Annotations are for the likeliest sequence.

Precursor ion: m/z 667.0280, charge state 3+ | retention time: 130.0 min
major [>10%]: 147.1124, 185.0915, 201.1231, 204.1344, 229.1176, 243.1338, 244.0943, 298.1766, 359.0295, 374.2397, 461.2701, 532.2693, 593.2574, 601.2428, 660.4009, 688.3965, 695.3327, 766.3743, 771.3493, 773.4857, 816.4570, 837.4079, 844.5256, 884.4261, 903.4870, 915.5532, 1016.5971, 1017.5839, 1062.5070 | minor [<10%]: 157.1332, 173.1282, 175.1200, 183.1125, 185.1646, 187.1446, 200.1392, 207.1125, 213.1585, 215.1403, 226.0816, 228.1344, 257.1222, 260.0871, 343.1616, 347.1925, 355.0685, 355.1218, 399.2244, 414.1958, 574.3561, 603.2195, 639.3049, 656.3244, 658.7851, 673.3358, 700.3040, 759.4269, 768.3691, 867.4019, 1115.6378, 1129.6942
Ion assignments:
147.1124,y1
201.1231,a2
204.1344,y2
228.1344,int. GIG
229.1176,b2
343.1616,int. NEV
374.2397,y4
414.1958,int. NEVA
461.2701,y5
574.3561,y6
601.2428,b5
688.3965,y7
700.3040,b6
759.4269,y8
771.3493,b7
816.4570,y9
867.4019,b8-17
884.4261,b8
903.4870,y10
1115.6378,y12
Suggested sequence: DIENEVAIVISGANISGIGK
Chance of being right: 99%
Modifications: none; Calculated mass: 1998.0633 Da; Precursor error: -0.6 ppm; Share of listed intensity explained: 39%; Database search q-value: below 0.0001; Protein's organism: Streptococcus mutans; Order not shown by the fragments: D1-I2, E3-E5, V9-I10, G17-I18
Looks chimeric with: IGYNLELSGDVAAYGQAEK (3+), giving y3 347.1925, y5 532.2693, y6 695.3327, y7 766.3743, y8 837.4079, b10 1062.5070

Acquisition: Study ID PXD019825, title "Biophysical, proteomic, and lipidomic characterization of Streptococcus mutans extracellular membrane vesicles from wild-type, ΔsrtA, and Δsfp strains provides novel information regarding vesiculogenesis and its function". The sample under study is from Streptococcus mutans serotype C. Recorded for this sample: material: cytoplasmic membrane; medium: Terleckyj defined medium; genotype: srtA deletion. Proteins were subjected to digestion with trypsin. The instrument used was Q Exactive HF.